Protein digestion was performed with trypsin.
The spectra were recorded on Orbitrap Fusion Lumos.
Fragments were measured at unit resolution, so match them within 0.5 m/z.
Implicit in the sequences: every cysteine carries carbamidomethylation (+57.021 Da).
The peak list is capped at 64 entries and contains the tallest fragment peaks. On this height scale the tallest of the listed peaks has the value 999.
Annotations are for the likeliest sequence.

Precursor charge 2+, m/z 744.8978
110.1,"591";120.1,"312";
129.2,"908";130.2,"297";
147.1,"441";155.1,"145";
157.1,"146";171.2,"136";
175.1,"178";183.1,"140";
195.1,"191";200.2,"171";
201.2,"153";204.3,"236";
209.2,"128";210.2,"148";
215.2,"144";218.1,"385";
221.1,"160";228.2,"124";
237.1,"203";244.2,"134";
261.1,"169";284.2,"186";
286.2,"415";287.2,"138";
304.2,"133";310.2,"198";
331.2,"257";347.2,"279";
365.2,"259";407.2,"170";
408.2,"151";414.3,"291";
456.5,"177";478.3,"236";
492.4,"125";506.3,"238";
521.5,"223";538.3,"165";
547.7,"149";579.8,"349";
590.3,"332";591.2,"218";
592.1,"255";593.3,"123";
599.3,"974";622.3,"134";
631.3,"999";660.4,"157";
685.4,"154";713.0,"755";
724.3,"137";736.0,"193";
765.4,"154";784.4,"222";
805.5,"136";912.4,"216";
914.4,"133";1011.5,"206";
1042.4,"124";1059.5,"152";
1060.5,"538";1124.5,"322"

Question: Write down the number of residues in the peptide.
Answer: The peptide is 13 residues long.

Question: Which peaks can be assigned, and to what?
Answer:
147.1 y1 +K
218.1 y2 +A
331.2 y3 +L
478.3 y4 +M[Oxidation]
724.3 y6 +FV
1124.5 y10
631.3 y11^2 +H
228.2 b2 +KV
365.2 b3 +H
765.4 b7
912.4 b8 +F
1011.5 b9 +V
579.8 b10^2 +M[Oxidation]
129.2 y1-18
210.2 b2-18
347.2 b3-18
200.2 a2
622.3 a6 or y11-18^2
736.0 precursor-18^2
110.1 imm(H)
120.1 imm(F)

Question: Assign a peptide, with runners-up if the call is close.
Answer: KVHGDIDFVM[Oxidation]LAK
Posterior probability: 0.99
Could also be: none in contention

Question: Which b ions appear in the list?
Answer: b2, b3, b7, b8, b9 and b10.

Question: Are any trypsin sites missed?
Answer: missed=1; after K1.

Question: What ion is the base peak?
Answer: What appears at m/z 631.3 is y11^2, namely the last 11 residues (HGDIDFVMLAK), charge 2+.